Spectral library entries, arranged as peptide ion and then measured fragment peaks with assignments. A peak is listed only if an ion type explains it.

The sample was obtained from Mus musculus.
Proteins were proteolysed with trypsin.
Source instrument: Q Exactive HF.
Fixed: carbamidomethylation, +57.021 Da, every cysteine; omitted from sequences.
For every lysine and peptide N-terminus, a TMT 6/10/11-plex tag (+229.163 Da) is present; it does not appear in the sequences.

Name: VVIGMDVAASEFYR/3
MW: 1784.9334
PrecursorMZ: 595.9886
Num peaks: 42
102.06 7 Imm-E
104.05 19 Imm-M
112.09 4 Imm-R-NH3
115.09 8 AA-CO internal
120.08 32 Imm-F
136.08 20 Imm-Y
143.08 5 AA internal
158.09 10 y1-NH3
161.07 6 GM-CO internal
171.11 4 IG internal
175.12 29 y1
189.07 7 GM internal
189.09 4 SE-CO internal
199.07 4 SE-H2O internal
217.08 10 SE internal
230.17 47 tag ion
247.08 6 MD internal
270.11 7 ASE-H2O internal
288.12 5 ASE internal
301.24 16 a1
304.10 8 GMD internal
321.16 14 y2-NH3
329.24 42 b1
338.18 5 y2
364.15 4 SEF internal
400.31 7 a2
417.18 4 IGMD internal
428.31 57 b2
468.23 7 y3-NH3
485.25 18 y3
513.40 4 a3
541.39 36 b3
598.41 60 b4
614.29 7 y4
701.33 27 y5
701.46 4 a5
729.46 10 b5
772.36 32 y6
843.40 34 y7
844.48 100 b6
942.47 4 y8
1057.50 4 y9
Certainty: near certain, 99%

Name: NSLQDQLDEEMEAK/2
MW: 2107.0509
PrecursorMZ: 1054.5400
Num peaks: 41
101.07 3 Imm-Q
230.17 100 tag ion
244.09 6 QD internal
245.08 4 DE internal
316.22 10 a1
344.21 31 b1
357.18 3 LQD internal
374.12 3 DEE internal
376.28 38 y1
403.25 19 a2
413.24 4 b2-H2O
431.25 41 b2
447.31 38 y2
516.34 13 a3
526.32 4 b3-H2O
544.33 24 b3
558.35 4 y3-H2O
576.36 12 y3
644.40 5 a4
672.39 17 b4
707.40 15 y4
770.39 6 b5-NH3
787.42 46 b5
818.43 2 y5-H2O
836.44 8 y5
887.48 5 a6
915.48 15 b6
947.47 5 y6-H2O
965.48 14 y6
1000.57 2 a7
1028.56 5 b7
1046.02 3 precursor-NH3++
1080.51 8 y7
1126.56 3 b8-NH3
1143.59 11 b8
1193.60 4 y8
1272.63 4 b9
1304.63 3 y9-NH3
1321.65 5 y9
1401.67 5 b10
1436.68 3 y10
Certainty: near certain, 99%